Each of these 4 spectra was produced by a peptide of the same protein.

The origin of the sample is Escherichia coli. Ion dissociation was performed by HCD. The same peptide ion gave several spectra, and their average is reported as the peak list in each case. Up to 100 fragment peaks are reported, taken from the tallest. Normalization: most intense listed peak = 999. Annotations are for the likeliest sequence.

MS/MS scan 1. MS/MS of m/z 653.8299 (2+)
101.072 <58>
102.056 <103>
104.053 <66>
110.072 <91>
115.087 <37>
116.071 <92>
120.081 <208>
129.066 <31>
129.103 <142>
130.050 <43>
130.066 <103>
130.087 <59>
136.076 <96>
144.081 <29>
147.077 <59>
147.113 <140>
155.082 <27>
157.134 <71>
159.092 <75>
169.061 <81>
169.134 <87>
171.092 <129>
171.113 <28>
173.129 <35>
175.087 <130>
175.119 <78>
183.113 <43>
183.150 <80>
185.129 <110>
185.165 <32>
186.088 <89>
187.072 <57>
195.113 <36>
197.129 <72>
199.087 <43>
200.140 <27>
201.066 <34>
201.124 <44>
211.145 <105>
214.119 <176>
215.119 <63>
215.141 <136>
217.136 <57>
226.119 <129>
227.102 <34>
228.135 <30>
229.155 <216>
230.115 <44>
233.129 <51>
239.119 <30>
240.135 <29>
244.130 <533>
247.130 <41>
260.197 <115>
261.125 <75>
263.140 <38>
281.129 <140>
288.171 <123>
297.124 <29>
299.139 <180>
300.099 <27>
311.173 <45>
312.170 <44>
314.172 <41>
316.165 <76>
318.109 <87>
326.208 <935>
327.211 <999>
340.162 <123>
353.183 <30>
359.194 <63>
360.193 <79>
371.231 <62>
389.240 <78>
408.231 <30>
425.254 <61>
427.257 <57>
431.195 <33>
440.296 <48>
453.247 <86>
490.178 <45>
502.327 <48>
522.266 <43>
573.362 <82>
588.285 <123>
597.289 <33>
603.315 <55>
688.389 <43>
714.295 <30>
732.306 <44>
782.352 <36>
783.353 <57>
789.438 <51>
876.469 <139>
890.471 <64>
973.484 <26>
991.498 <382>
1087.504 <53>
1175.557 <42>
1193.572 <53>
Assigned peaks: y1 +K at 147.113 | y2 +L at 260.197 | y3 +E at 389.240 | y4 +L at 502.327 | y5 +A at 573.362 | y6 +D at 688.389 | y7 +T at 789.438 | y8 +S at 876.469 | y9 +D at 991.498 | y10 +W(+15.99) at 1193.572 | y10²⁺ at 597.289 | b2 +IW(+15.99) at 316.165 | b3 +D at 431.195 | y1-H2O at 129.103 | y1-NH3 at 130.087 | y3-H2O at 371.231 | y9-H2O at 973.484 | y10-H2O at 1175.557 | y10-H2O²⁺ at 588.285 | a2 at 288.171 | immonium E at 102.056 | immonium W at 159.092
ID: IW(+15.99)DSTDALELK [99%]

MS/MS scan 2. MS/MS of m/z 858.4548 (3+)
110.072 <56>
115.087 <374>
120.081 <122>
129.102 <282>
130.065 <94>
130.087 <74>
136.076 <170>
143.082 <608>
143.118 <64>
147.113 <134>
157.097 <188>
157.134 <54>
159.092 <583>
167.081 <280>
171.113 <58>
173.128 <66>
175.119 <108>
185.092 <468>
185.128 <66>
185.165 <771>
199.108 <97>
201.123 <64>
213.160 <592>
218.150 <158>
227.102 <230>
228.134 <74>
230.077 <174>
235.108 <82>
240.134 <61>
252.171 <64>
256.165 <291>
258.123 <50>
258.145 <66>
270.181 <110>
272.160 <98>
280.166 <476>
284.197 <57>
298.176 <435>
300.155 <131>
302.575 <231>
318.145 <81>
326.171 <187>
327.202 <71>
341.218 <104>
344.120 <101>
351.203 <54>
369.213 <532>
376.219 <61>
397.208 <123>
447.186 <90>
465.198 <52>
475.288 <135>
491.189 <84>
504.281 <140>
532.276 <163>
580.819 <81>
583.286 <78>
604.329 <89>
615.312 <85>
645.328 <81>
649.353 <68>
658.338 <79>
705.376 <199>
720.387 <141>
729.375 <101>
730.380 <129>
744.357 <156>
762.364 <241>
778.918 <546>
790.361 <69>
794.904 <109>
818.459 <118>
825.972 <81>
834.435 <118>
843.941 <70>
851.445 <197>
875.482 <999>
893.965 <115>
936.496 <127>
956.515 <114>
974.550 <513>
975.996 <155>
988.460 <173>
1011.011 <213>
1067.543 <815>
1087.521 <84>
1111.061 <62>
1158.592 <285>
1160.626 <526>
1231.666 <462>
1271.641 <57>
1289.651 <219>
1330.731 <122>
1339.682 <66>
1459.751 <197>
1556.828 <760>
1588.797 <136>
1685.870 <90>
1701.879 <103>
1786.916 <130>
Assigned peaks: y1 +K at 147.113 | y2 +A at 218.150 | y4 +KE at 475.288 | y5 +E at 604.329 | y6 +T at 705.376 | y7 +L at 818.459 | y8 +G at 875.482 | y9 +V at 974.550 | y10 +W at 1160.626 | y10²⁺ at 580.819 | y11 +A at 1231.666 | y12 +V at 1330.731 | y14 +PE at 1556.828 | y14²⁺ at 778.918 | y15 +E at 1685.870 | y16 +T at 1786.916 | y16²⁺ at 893.965 | y18²⁺ +AY at 1011.011 | y19²⁺ +I at 1067.543 | y20²⁺ +S at 1111.061 | b1 +(+43.01)-V at 143.082 | b2 +I at 256.165 | y1-H2O at 129.102 | y1-NH3 at 130.087 | y2-NH3 at 201.123 | y15-H2O²⁺ at 834.435 | a1 at 115.087 | internal-VA-CO at 143.118 | internal-VG at 157.097 | internal-IA-CO at 157.134 | internal-PS-H2O at 167.081 | internal-VA at 171.113 | internal-PS at 185.092 | internal-IA at 185.128 | internal-EP-CO at 199.108 | internal-EP at 227.102 | internal-AY at 235.108 | internal-EK-H2O at 240.134 | internal-AW at 258.123 | internal-EK at 258.145 | internal-VGL at 270.181 | internal-SIA at 272.160 | internal-IPS-H2O at 280.166 | internal-IPS at 298.176 | internal-EVA at 300.155 | internal-PEV at 326.171 | internal-PSIA at 369.213 | internal-PEVA at 397.208 | internal-AYTE at 465.198 | internal-PSIAY at 532.276 | internal-PEVAW at 583.286 | immonium Y at 136.076 | immonium W at 159.092
ID: (+43.01)-VIPSIAYTEPEVAWVGLTEKEAK [99%]

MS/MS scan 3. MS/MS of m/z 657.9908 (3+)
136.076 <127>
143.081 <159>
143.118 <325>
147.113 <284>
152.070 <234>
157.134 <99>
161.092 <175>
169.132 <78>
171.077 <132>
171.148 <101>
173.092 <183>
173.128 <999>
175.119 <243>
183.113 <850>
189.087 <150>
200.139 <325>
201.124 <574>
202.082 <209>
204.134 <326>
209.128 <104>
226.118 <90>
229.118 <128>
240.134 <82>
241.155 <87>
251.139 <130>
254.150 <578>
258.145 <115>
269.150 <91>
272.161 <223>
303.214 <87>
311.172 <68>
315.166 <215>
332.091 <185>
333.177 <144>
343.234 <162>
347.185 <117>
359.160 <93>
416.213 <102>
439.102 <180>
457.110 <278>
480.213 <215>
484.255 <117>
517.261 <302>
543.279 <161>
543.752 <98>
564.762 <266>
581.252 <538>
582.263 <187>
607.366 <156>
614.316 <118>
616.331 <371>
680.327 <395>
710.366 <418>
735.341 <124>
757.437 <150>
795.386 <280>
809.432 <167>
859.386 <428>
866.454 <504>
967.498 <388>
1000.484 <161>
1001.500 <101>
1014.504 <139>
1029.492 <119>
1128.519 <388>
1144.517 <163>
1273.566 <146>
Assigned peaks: y1 +K at 147.113 | y2 +G at 204.134 | y3 +E at 333.177 | y4 +M(+15.99) at 480.213 | y6 +VT at 680.327 | y7 +Y(+15.99) at 859.386 | y9 +GI at 1029.492 | y10 +D at 1144.517 | y11 +E at 1273.566 | b2 +VT at 201.124 | b3 +A at 272.161 | b10 at 1000.484 | y3-H2O at 315.166 | y4-CH4SO at 416.213 | y5-CH4SO at 517.261 | y6-CH4SO at 616.331 | y7-CH4SO at 795.386 | b2-H2O at 183.113 | b3-H2O at 254.150 | a2 at 173.128 | internal-TA at 173.092 | internal-AK at 200.139 | internal-VE at 229.118 | internal-KE-H2O at 240.134 | internal-KE at 258.145 | immonium Y at 136.076 | b10 13C at 1001.500
ID: VTAVEAKEDGIY(+15.99)VTM(+15.99)EGK [99%]

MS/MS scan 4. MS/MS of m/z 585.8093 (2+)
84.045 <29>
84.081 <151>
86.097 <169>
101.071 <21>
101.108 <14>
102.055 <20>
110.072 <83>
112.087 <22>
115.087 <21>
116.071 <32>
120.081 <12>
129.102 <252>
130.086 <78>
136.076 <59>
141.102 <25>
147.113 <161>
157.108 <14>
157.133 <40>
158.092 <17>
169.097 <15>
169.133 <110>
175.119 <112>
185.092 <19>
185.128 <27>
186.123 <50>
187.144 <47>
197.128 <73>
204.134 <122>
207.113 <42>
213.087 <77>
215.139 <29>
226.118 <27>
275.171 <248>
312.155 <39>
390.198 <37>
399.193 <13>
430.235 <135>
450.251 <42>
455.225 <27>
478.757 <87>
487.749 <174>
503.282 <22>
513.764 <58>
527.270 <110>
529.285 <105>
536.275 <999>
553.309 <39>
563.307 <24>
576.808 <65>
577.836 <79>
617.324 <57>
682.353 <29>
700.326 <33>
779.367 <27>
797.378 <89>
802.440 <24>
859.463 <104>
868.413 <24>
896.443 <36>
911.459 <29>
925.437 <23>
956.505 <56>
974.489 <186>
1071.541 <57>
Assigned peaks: y1 +K at 147.113 | y2 +G at 204.134 | y3 +A at 275.171 | y4 +D at 390.198 | y5 +L at 503.282 | y6 +N at 617.324 | y9 +NGK(+58.01) at 974.489 | y9²⁺ at 487.749 | y10 +P at 1071.541 | y10²⁺ at 536.275 | b2 +VP at 197.128 | b8 at 896.443 | y1-H2O at 129.102 | y1-NH3 at 130.086 | y2-H2O at 186.123 | y10-H2O²⁺ at 527.270 | a2 at 169.133 | precursor-H2O²⁺ at 576.808 | internal-PNGK(+58.01) at 455.225 | internal-PNGK(+58.01)NL at 682.353 | immonium K-NH3 at 84.081 | immonium L/I at 86.097 | immonium K at 101.108
ID: VPNGK(+58.01)NLDAGK [99%]

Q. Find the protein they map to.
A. Dihydrolipoyl dehydrogenase (lpdA, P0A9P0).

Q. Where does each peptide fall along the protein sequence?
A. IWDSTDALELK (162-172), VTAVEAKEDGIYVTMEGK (238-255), VPNGKNLDAGK (274-284), VIPSIAYTEPEVAWVGLTEKEAK (346-368).

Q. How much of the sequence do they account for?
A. The coverage comes to 63 of 474 residues, or 13%.